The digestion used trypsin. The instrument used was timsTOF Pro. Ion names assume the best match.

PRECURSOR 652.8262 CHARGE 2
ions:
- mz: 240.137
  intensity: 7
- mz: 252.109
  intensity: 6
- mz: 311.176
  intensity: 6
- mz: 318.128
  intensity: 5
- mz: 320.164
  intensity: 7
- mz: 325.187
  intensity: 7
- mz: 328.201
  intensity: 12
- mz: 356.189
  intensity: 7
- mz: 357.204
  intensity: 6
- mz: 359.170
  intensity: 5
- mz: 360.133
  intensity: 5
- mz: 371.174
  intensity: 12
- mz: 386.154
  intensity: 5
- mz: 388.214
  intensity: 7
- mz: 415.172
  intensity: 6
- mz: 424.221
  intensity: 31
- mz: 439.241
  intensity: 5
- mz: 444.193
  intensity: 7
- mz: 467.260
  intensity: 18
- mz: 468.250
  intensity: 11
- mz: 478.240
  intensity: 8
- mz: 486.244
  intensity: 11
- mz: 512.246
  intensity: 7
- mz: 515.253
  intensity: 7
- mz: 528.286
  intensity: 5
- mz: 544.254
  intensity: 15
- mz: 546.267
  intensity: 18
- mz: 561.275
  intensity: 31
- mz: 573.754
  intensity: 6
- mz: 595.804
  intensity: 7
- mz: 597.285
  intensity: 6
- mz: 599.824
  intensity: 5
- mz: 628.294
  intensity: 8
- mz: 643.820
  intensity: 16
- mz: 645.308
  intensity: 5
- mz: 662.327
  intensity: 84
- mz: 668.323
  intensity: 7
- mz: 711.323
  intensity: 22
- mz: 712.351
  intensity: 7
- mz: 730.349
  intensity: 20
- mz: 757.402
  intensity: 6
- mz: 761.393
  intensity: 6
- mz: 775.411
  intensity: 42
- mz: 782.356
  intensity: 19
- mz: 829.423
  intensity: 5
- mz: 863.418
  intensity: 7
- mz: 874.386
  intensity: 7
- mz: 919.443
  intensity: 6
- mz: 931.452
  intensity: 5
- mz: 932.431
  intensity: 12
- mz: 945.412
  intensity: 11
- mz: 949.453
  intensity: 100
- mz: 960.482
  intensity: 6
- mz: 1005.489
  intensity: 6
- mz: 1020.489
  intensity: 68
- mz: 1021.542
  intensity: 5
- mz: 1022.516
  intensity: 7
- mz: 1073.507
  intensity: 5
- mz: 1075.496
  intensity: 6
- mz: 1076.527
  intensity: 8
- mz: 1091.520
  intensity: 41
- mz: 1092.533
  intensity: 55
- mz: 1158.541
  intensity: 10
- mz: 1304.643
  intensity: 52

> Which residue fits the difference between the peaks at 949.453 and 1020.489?
The step is 71.036; alanine (A) has residue mass 71.037 and matches it.

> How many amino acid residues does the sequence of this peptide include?
12 residues long.

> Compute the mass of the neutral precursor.
Applying (m/z − 1.00728) × 2 yields 1303.638 Da.

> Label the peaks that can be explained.
y3 (424.221), y4 (561.275), y5 (662.327), y6 (775.411), y6++ (388.214), y7 (949.453), y8 (1020.489), y9 (1091.520), y9++ (546.267), y10++ (595.804), b5 (356.189), b11 (1158.541), y4-NH3 (544.254), y5-NH3 (645.308), y6-H2O (757.402), y7-H2O (931.452), y7-NH3 (932.431), y9-H2O (1073.507), b9-H2O (863.418), parent-H2O++ (643.820), parent (1304.643), int. HN (252.109), int. HNY (415.172), y9 iso1 (1092.533)

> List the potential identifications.
* GGVAAC(pam)ITHNYK [99%]

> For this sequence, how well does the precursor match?
theoretical_mz=652.8244; error=+2.7 ppm.

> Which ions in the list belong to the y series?
y3, y4, y5, y6, y7, y8, y9 and y10.